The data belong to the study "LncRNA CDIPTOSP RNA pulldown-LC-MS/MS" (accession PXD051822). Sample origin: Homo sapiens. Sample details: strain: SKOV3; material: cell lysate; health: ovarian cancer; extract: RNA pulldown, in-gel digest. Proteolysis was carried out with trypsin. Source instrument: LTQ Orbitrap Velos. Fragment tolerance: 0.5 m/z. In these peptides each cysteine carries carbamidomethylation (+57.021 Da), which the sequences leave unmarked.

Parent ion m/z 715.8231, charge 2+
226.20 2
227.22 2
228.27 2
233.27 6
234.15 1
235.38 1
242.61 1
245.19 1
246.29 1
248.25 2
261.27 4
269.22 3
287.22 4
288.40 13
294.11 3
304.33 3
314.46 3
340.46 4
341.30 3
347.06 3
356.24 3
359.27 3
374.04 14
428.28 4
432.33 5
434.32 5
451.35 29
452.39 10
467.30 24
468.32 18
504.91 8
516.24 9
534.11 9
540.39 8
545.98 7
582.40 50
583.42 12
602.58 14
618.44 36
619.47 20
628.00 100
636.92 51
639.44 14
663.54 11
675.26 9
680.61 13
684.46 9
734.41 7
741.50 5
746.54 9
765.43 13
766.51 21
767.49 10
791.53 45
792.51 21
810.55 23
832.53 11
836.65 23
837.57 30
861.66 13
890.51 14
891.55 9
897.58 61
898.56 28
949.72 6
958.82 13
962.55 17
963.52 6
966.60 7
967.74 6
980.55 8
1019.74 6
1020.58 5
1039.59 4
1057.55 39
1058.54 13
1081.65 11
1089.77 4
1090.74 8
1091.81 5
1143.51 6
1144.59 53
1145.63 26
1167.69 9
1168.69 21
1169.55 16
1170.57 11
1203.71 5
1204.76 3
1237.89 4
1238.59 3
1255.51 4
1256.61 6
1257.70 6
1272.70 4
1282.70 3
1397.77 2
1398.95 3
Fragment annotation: y2 +ER at 304.33 | y7 at 897.58 | y8 +C at 1057.55 | b2 +IL at 227.22 | b10 at 1256.61 | y2-NH3 at 287.22 | y8-H2O at 1039.59 | b3-H2O at 356.24 | b10-H2O at 1238.59 | b4-H2O or y4-H2O at 516.24 | y4 or b4 at 534.11 | y7 M+1 at 898.56 | y8 M+1 at 1058.54 | b10 M+1 at 1257.70
Best match: ILM(+15.99)CPEHETER (0.90)
PTMs: oxidation on M3
Chemical formula: C58H95N17O21S2
Calculated mass: 1429.6330 Da
Precursor mass error: -0.9 ppm
Cleavages seen: 5 of 10
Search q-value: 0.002
Source protein: E3 ubiquitin-protein ligase TRIM36 (TRIM36, Q9NQ86)